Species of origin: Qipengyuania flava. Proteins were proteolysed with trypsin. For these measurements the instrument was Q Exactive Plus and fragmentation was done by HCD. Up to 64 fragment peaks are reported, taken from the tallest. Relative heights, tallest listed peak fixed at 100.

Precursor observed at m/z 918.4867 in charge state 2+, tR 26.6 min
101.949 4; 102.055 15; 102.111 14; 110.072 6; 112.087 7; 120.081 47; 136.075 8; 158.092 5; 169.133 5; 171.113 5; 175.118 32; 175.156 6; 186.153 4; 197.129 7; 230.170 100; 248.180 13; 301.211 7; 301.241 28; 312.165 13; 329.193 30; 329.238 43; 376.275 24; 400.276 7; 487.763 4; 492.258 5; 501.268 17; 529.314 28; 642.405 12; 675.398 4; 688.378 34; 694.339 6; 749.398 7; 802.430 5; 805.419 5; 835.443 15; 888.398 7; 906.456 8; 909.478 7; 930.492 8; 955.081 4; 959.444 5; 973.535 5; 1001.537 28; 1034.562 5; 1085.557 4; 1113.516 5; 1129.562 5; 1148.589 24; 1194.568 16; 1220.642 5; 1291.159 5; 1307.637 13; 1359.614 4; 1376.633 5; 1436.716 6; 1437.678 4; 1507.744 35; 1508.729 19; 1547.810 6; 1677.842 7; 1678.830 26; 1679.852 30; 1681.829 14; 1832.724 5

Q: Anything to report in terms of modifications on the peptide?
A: Yes (a TMT 6/10/11-plex tag on the N-terminus and carbamidomethylation on C5).

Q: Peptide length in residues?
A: 14 residues long.

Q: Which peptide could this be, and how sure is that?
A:
1. [+229.1629]-VAELC[+57.0215]QAFPVYPGR - confident

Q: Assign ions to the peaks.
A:
230.17: whole tag
120.08: F immonium
329.24: b1
1507.74: y13
688.38: y6
175.12: y1
329.19: y3
1001.54: b7
529.31: b3
301.24: a1
1148.59: b8
1194.57: y10
102.06: E immonium
835.44: y7
1307.64: y11
312.17: y3-NH3
642.41: b4
136.08: Y immonium
930.49: b6
400.28: b2
112.09: R-NH3 immonium
197.13: int PV
909.48: prec-H2O^2+
1436.72: y12
492.26: y4
973.54: a7
802.43: b5
169.13: int PV-CO
1034.56: y9
158.09: y1-NH3

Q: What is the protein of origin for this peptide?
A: Serine hydroxymethyltransferase (glyA, A0A5P6NEJ3), residues 424 to 437.

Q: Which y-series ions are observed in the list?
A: y1, y3, y4, y6, y7, y9, y10, y11, y12 and y13.